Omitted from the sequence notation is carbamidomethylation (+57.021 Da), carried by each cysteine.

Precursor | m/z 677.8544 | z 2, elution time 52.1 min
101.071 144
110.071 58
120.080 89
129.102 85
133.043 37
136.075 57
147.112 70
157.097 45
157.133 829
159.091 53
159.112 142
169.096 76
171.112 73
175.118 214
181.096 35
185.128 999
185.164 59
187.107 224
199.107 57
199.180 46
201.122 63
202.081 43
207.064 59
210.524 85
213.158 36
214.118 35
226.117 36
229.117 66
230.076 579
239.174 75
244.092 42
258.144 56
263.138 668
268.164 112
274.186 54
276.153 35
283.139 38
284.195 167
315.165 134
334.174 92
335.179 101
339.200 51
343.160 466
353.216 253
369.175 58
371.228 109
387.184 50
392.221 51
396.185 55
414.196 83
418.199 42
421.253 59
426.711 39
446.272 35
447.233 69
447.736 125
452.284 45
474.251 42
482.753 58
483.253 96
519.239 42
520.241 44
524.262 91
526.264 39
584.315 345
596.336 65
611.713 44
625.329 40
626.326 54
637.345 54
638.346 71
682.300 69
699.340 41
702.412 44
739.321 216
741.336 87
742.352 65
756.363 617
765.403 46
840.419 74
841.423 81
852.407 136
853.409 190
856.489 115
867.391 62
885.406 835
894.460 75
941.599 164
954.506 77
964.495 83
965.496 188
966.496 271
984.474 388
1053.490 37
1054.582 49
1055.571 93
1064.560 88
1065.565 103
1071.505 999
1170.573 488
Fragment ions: 175.118 is y1+, 274.186 is y2+, 421.253 is y3+, 584.315 is y4+, 699.340 is y5+, 756.363 is y6+, 885.406 is y7+, 984.474 is y8+, 1071.505 is y9+, 1170.573 is y10+, 185.128 is b2+, 284.195 is b3+, 371.228 is b4+, 867.391 is y7-H2O+, 1053.490 is y9-H2O+, 353.216 is b4-H2O+, 452.284 is b5-H2O+, 638.346 is b7-H2O+, 157.133 is a2+, 159.112 is internal-VS-CO, 169.096 is internal-VS-H2O, 185.164 is internal-IV-CO, 187.107 is internal-VS, 201.122 is internal-VE-CO, 213.158 is internal-IV, 229.117 is internal-VE, 120.080 is imm. F, 136.075 is imm. Y
Peptide: AIVSVEGDYFVR
Probability correct: 99%
PTMs: none | Theoretical neutral mass: 1353.6929 Da | Bonds covered: 10 of 11 | Neutral mass: 1353.694 Da | Order not fixed by the main ion series: A1-I2
Apparently also in the isolation window: IMAHAIQQAVLLGYNEEK (3+, m/z 676.69): 147.112 is y1+, 276.153 is y2+, 519.239 is y4+, 524.262 is b5+, 637.345 is b6+, 682.300 is y5+, 739.321 is y6+, 765.403 is b7+, 852.407 is y7+, 964.495 is b9+, 1064.560 is y9+

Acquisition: Material from Actinia fragacea was analysed. Protease: trypsin. The mass spectrometer used for acquisition was Q Exactive HF.